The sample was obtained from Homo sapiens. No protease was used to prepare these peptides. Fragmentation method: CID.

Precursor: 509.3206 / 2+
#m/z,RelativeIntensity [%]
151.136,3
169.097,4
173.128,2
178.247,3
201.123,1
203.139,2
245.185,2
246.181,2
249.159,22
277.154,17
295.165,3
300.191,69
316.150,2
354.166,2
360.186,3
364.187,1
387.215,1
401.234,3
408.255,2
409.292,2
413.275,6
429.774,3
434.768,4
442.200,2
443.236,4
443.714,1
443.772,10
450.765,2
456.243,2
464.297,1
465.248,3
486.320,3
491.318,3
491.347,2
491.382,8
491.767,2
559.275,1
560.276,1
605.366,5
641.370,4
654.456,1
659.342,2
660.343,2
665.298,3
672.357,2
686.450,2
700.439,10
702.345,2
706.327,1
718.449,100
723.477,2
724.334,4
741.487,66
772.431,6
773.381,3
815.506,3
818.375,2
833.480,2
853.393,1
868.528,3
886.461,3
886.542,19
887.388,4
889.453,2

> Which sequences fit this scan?
  YLSKIIPAL | 99%

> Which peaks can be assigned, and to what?
718.449 = b6 | 300.191 = y3 | 741.487 = y7 | 249.159 = a2 | 886.542 = b8 | 277.154 = b2 | 443.772 = b8++ | 700.439 = b6-H2O | 413.275 = y4 | 605.366 = b5 | 169.097 = internal-PA | 434.768 = b8-H2O++ | 868.528 = b8-H2O | 815.506 = b7 | 203.139 = y2 | 408.255 = b7++ | 723.477 = y7-H2O | 173.128 = internal-LS-CO | 654.456 = y6 | 201.123 = internal-LS | 364.187 = b3